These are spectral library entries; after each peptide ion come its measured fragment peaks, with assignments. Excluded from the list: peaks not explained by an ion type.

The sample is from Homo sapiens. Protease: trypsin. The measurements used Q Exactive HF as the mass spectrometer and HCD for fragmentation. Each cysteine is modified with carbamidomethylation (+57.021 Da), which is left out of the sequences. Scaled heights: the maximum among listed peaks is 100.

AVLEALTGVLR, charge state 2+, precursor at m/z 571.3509
143.118, 81.1 a2 / 158.092, 6.7 y1-NH3 / 171.113, 68.3 b2 / 175.119, 17.0 y1 /
215.139, 39.0 internal-LT / 243.134, 36.7 internal-LE / 284.197, 18.8 b3 / 288.204, 11.3 y2 /
314.171, 20.5 internal-LEA / 413.240, 11.5 b4 / 444.293, 28.4 y4 / 545.341, 53.3 y5 /
658.423, 61.4 y6 / 729.461, 100.0 y7 / 840.489, 8.2 y8-H2O / 841.498, 8.9 y8-H2O M+1 /
858.504, 95.8 y8 / 971.588, 71.8 y9
Certainty: 0.99

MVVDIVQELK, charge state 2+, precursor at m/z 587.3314
129.102, 15.5 y1-H2O / 130.086, 13.9 y1-NH3 / 147.113, 23.1 y1 / 201.123, 7.8 internal-DI-CO /
203.121, 100.0 a2 / 215.102, 3.1 internal-VD / 228.134, 8.3 internal-VQ / 229.118, 15.3 internal-DI /
231.116, 35.9 b2 / 258.108, 5.1 internal-QE / 260.197, 6.5 y2 / 314.172, 3.1 internal-VVD /
328.187, 9.3 internal-VDI / 357.177, 5.6 internal-VQE / 371.229, 4.3 y3-H2O / 389.240, 5.3 y3 /
427.255, 3.6 internal-VVDI / 445.212, 6.1 b4 / 499.289, 3.9 y4-H2O / 500.273, 5.2 y4-NH3 /
517.298, 10.2 y4 / 616.367, 13.2 y5 / 729.451, 12.8 y6 / 844.477, 30.3 y7 /
943.546, 44.8 y8 / 1042.611, 4.6 y9
Certainty: 0.99

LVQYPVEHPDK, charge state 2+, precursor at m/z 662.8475
129.102, 5.8 y1-H2O / 136.076, 9.8 imm Y / 147.113, 6.7 y1 / 185.165, 74.7 a2 /
213.160, 32.1 b2 / 228.134, 16.4 internal-VQ / 235.118, 4.3 internal-HP / 264.134, 26.3 internal-QY-CO /
267.109, 6.0 internal-EH / 292.129, 7.0 internal-QY / 326.171, 6.8 internal-PVE / 341.218, 36.0 b3 /
359.193, 25.7 y3 / 411.211, 15.8 y7(2+) / 463.230, 26.2 internal-PVEH / 478.241, 10.0 y4-H2O /
496.252, 20.0 y4 / 547.767, 10.5 y9-H2O(2+) / 548.264, 10.7 y9-NH3(2+) / 607.284, 4.7 y5-H2O /
625.294, 9.2 y5 / 675.312, 5.4 internal-PVEHPD / 724.363, 7.6 y6 / 803.409, 4.7 y7-H2O /
821.416, 100.0 y7 / 966.465, 4.7 y8-H2O / 984.479, 34.3 y8 / 1094.531, 5.4 y9-H2O /
1095.513, 19.0 y9-NH3 / 1112.538, 11.0 y9
Certainty: 0.99